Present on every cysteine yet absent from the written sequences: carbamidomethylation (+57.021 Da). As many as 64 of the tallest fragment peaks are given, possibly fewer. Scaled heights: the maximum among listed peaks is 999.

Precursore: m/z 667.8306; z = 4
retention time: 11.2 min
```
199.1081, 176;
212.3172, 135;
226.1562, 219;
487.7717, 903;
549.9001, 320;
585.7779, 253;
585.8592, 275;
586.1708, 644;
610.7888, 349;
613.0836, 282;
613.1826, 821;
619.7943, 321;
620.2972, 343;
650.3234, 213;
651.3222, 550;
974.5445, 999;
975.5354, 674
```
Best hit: ANQHTVKEDAGSPSQGSPETMQLKK
Reliability: about even, 60%
Neutral mass: 2667.293 Da
Annotated peaks: 487.7717 [y8²⁺]; 610.7888 [b12-H2O²⁺]; 619.7943 [b12²⁺]; 620.2972 [b12²⁺ M+1]; 651.3222 [b6]; 974.5445 [y8]

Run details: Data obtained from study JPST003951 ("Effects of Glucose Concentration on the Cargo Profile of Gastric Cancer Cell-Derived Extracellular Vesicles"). The sample material stems from Mus musculus. Recorded for this sample: strain: GAN-KP gastric cancer cells; material: extracellular vesicles from conditioned medium. Proteins were cut into peptides with trypsin. Analysis was carried out on Q Exactive.